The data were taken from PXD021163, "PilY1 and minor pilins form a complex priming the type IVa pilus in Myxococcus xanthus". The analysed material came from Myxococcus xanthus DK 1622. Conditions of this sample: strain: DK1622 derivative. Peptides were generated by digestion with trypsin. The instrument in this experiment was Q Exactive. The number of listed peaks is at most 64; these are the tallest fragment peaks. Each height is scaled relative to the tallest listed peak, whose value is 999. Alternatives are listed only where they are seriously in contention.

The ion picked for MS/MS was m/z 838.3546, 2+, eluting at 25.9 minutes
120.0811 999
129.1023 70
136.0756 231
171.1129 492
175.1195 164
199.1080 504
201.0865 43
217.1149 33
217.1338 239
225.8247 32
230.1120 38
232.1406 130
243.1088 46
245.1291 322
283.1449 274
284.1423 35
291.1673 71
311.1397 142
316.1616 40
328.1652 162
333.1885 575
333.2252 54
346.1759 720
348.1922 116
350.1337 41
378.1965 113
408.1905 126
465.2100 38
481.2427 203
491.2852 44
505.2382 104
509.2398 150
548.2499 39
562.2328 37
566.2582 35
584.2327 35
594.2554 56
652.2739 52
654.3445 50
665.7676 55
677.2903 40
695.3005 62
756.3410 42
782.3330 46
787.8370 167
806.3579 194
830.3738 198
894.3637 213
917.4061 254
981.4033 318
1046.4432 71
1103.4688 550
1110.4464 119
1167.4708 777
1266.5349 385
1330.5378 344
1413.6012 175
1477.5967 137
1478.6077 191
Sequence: TPFYGESGGQM[Oxidation]GDTGR (confidence 0.99)
Mods: oxidation on M11; Error: +0.1 ppm; Bonds covered: 12 of 15; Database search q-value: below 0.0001; Protein match: Alanine--tRNA ligase (alaS, Q1D084); Protein positions: 513-528; Taxon: Myxococcus xanthus; Observed mass: 1674.695 Da; Stretches of unproven order: G8-Q10, G12-D13
Peak identities: Imm-F = 120.08, Imm-Y = 136.08, a2 = 171.11, y1 = 175.12, b2 = 199.11, PF-CO internal = 217.13, y2 = 232.14, GGQ internal = 243.11, PF internal = 245.13, FY-CO internal = 283.14, FY internal = 311.14, y3-NH3 = 316.16, b3-H2O = 328.17, y3 = 333.19, b3 = 346.18, YGE internal = 350.13, PFY internal = 408.19, PFYG internal = 465.21, a4 = 481.24, y5 = 505.24, b4 = 509.24, b5-H2O = 548.25, b5 = 566.26, y12++ = 584.23, PFYGE internal = 594.26, y6 = 652.27, y13++ = 665.77, b6-H2O = 677.29, b6 = 695.30, b7 = 782.33, y15++ = 787.84, p-CH4SO++ = 806.36, y9-CH4SO = 830.37, y9 = 894.36, y10-CH4SO = 917.41, y10 = 981.40, y11-CH4SO = 1046.44, y12-CH4SO = 1103.47, y11 = 1110.45, y12 = 1167.47, y13-CH4SO = 1266.53, y13 = 1330.54, y14-CH4SO = 1413.60, y14 = 1477.60, y14 isotope = 1478.61